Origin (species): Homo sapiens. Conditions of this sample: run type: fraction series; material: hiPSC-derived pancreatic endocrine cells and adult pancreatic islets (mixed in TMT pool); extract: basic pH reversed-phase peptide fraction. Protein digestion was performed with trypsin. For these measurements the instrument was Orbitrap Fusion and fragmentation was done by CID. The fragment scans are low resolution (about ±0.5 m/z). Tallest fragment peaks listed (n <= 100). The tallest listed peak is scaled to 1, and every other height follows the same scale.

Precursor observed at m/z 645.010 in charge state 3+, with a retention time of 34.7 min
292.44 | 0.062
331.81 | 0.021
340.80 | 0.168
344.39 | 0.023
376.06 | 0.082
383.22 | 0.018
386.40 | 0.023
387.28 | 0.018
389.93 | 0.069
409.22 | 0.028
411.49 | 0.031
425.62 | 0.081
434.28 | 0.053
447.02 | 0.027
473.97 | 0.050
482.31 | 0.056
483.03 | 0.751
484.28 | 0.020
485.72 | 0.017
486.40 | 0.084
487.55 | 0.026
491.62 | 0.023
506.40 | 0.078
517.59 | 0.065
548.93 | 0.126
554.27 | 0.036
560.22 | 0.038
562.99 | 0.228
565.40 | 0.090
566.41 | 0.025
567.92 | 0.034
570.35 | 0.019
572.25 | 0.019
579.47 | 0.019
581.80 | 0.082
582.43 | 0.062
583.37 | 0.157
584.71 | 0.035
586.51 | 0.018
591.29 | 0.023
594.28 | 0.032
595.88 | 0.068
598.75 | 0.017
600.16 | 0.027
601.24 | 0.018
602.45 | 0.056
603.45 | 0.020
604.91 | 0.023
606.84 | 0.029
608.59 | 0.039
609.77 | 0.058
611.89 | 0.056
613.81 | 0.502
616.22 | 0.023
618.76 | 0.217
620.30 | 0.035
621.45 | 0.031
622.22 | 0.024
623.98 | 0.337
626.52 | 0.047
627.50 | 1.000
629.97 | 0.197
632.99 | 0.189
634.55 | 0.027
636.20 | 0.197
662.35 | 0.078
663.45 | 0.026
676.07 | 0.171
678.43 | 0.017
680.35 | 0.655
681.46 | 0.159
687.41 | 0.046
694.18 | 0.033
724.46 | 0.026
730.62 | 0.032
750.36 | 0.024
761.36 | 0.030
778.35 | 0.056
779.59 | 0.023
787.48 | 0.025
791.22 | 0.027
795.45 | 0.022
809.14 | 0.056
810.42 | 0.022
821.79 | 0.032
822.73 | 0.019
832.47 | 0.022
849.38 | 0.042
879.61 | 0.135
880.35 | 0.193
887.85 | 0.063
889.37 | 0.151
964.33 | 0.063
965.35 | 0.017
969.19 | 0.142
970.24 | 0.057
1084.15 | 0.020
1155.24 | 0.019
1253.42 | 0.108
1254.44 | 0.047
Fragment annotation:
b9^2+ or y11^2+ 627.50
b7^2+ or b2 483.03
y6 680.35
b8^2+ 562.99
b14^2+ 880.35
b10^2+ or y12^2+ 676.07
y6 isotope 681.46
y5 583.37
y8 969.19
b9 1253.42
b3-NH3 or y5-H2O 565.40
y4 486.40
b6^2+ 425.62
b7 964.33
y8 isotope 970.24
b5 778.35
b6 849.38
b11^2+ 724.46
y4 isotope 487.55
b7 isotope 965.35
Leading candidate: (+229.16)-RPVPVADC(+57.02)EPPPVDR
Probability correct: 0.99
Monoisotopic mass: 1932.0090 Da; Matched intensity: 47%; Backbone bonds with an ion: 8 of 14; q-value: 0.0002; Observed mass: 1932.008 Da; Order not shown by the fragments: R1-V5, P12-D14